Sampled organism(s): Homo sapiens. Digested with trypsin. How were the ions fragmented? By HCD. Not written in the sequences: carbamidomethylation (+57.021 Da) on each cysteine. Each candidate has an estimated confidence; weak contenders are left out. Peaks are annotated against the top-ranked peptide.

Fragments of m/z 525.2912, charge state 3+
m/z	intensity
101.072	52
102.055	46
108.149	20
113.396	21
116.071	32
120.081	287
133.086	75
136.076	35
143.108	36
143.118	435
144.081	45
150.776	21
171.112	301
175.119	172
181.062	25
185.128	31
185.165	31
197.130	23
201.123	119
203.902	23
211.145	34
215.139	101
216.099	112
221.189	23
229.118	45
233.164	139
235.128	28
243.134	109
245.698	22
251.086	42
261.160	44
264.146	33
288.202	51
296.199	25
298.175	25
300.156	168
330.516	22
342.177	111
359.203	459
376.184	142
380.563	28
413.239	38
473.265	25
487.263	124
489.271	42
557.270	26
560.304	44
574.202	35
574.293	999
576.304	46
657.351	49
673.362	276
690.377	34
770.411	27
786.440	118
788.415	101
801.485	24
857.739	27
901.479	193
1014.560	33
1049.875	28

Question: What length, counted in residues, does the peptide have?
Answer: Length: 14 residues.

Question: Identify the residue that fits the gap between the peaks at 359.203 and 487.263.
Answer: That is a gap of 128.060, so it matches glutamine (Q) (residue mass 128.059).

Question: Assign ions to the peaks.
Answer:
ion	m/z
y1	175.119
y3	359.203
y4	487.263
y5	574.293
y6	673.362
y7	786.440
y8	901.479
y9	1014.560
b2	171.112
b3	300.156
b4	413.239
b5	560.304
b7	788.415
y3-NH3	342.177
y4-H2O(2+)	235.128
y5-NH3	557.270
b7-H2O	770.411
a2	143.118
internal LD-CO	201.123
internal LE-CO	215.139
internal SQ	216.099
internal LD	229.118
internal LF-CO	233.164
internal LE	243.134
internal LF	261.160
internal FLD	376.184
internal LFLD	489.271
immonium Q	101.072
immonium E	102.055
immonium F	120.081

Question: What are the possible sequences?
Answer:
  GLELFLDLVSQPSR [99%]

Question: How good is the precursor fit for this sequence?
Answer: The error is +0.4 ppm relative to the theoretical m/z of 525.2910.

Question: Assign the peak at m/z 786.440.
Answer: The ion y7 gives the peak at m/z 786.440; it corresponds to the last 7 residues (LVSQPSR), charge 1+.

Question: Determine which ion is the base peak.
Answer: m/z 574.293, ion y5, the last 5 residues (SQPSR), charge 1+.

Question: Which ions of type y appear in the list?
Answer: y1, y3, y4, y5, y6, y7, y8 and y9.